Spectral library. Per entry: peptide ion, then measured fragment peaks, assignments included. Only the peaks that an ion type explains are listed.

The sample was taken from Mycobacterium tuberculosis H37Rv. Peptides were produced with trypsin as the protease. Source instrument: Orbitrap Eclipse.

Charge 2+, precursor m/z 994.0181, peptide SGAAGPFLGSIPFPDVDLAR
120.08  8 "F immonium"
175.12  8 "y1"
211.15  5 "int. IP"
216.10  5 "b3"
328.19  5 "int. VDL"
359.24  6 "y3"
570.26  7 "b7-H2O"
573.34  9 "y5"
683.36  8 "b8-H2O"
785.42  14 "y7"
1029.54  100 "y9"
1142.62  14 "y10"
1229.65  13 "y11"
1286.68  46 "y12"
1399.75  9 "y13"
Est. probability: 99%

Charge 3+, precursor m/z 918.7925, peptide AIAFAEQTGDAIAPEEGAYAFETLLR
120.08  14 "F immonium"
136.08  27 "Y immonium"
157.13  32 "a2"
175.12  39 "y1"
185.13  21 "b2"
199.11  36 "int. PE-CO"
227.10  69 "int. PE"
256.16  16 "b3"
288.20  17 "y2"
356.15  80 "int. PEE"
403.23  16 "b4"
413.17  28 "int. PEEG"
484.21  20 "int. PEEGA"
502.34  28 "y4"
603.31  21 "b6"
631.38  28 "y5"
748.37  81 "y13++"
778.45  96 "y6"
849.48  89 "y7"
1004.47  39 "b10"
1012.55  96 "y8"
1075.51  65 "b11"
1083.58  26 "y9"
1140.60  100 "y10"
1188.58  32 "b12"
1269.65  52 "y11"
1398.69  23 "y12"
1495.74  42 "y13"
1496.74  55 "y13 M+1"
Est. probability: 99%

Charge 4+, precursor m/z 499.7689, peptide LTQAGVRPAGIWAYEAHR
110.07  13 "H immonium"
136.08  46 "Y immonium"
158.09  9 "y1-NH3"
159.09  100 "W immonium"
175.12  41 "y1"
187.14  34 "a2"
197.13  11 "b2-H2O"
215.14  11 "b2"
230.11  11 "int. TQ"
312.18  10 "y2"
338.16  12 "y5++"
383.22  51 "y3"
458.21  16 "y7-NH3++"
512.26  54 "y4"
675.32  93 "y5"
746.36  84 "y6"
791.92  28 "y14++"
805.47  11 "b8-H2O"
827.44  55 "y15++"
932.44  32 "y7"
951.54  27 "b10"
Est. probability: 99%

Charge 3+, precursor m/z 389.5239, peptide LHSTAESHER
110.07  100 "H immonium"
175.12  30 "y1"
221.11  34 "y3++"
223.15  16 "a2"
251.15  39 "b2"
264.63  18 "y4++"
304.16  18 "y2"
441.22  37 "y3"
528.26  66 "y4"
657.30  22 "y5"
728.33  61 "y6"
Est. probability: 99%